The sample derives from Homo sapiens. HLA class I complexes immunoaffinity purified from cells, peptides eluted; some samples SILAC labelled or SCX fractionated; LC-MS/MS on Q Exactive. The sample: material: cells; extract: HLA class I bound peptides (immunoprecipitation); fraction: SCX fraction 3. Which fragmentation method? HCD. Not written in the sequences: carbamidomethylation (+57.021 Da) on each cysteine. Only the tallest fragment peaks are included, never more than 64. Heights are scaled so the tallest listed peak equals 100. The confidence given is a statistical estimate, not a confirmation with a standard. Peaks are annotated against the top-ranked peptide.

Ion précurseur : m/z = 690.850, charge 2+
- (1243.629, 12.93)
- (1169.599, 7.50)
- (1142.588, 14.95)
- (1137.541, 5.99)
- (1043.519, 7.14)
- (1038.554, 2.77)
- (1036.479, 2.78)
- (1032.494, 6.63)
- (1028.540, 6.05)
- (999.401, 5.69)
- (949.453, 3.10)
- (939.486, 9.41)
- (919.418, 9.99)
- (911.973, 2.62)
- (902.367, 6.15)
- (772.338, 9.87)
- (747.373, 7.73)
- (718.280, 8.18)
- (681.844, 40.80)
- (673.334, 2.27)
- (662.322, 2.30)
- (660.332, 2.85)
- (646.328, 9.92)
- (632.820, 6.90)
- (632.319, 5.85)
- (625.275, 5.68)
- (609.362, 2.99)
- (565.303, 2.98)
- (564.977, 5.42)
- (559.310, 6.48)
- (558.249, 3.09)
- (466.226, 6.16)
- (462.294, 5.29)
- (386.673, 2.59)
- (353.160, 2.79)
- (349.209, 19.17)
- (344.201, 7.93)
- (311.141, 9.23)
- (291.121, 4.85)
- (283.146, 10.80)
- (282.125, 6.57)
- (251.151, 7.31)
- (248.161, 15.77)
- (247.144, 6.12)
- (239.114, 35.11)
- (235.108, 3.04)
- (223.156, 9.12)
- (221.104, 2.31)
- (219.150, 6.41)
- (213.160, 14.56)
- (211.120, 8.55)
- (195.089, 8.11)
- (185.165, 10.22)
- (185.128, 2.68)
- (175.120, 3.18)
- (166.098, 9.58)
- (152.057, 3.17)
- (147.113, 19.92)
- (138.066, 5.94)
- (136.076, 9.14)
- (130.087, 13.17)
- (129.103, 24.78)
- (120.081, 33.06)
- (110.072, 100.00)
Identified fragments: 110.072 [imm(H)] | 681.844 [precursor-H2O^2+] | 239.114 [b2] | 120.081 [imm(F)] | 129.103 [y1-H2O] | 147.113 [y1] | 349.209 [y3] | 248.161 [y2] | 1142.588 [y10] | 130.087 [y1-NH3] | 1243.629 [y11] | 772.338 [b7] | 211.120 [a2] | 1032.494 [b9] | 1028.540 [y9] | 625.275 [b6] | 462.294 [y4] | 609.362 [y5] | 353.160 [b3] | 386.673 [b7^2+] | 221.104 [b2-H2O]
Proposed peptides:
* HTNGSQFFITTK (prob. 0.99)
Mods: none
Protein match: NK-tumor recognition protein (NKTR, P30414)
Location: 117-128
Observed mass: 1379.685 Da
Order not fixed by the main ion series: G4-Q6